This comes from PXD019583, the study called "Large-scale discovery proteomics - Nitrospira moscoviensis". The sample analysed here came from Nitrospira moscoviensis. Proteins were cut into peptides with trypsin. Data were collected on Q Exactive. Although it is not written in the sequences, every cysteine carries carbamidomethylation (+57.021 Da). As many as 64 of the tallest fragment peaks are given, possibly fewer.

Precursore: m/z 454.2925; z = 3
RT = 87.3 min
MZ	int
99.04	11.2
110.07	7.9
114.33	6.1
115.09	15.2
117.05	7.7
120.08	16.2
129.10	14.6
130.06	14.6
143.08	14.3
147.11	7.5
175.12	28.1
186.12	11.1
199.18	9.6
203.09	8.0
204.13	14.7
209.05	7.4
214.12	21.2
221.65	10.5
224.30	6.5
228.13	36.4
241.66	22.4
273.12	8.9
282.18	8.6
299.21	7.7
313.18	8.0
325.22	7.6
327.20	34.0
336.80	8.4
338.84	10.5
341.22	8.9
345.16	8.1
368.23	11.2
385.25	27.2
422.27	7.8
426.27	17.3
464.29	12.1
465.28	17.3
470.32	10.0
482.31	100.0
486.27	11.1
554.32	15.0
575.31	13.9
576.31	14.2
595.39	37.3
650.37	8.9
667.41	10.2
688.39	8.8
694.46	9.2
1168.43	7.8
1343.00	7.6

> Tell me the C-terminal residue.
Arginine, R.

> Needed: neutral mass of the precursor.
1359.856 Da. Working: subtract the proton mass 1.00728 from the m/z, then multiply by 3.

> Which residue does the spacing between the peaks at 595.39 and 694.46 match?
Observed difference: 99.07. Matching residue: valine (V). Residue mass: 99.07.

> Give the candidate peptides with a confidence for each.
LNVVQIVIPPLR (confidence 99%)

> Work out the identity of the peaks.
175.12 -> y1; 228.13 -> b2; 241.66 -> y4++; 299.21 -> a3; 313.18 -> NVV internal; 327.20 -> b3; 341.22 -> VQI internal; 368.23 -> y3-NH3; 385.25 -> y3; 426.27 -> b4; 464.29 -> y4-H2O; 465.28 -> y4-NH3; 482.31 -> y4; 554.32 -> b5; 595.39 -> y5; 667.41 -> b6; 694.46 -> y6
Probable second peptide in the scan: AAAMVLIITGNVGK [z=3] - 143.08 -> b2; 147.11 -> y1; 204.13 -> y2; 214.12 -> b3; 345.16 -> b4; 575.31 -> y6; 688.39 -> y7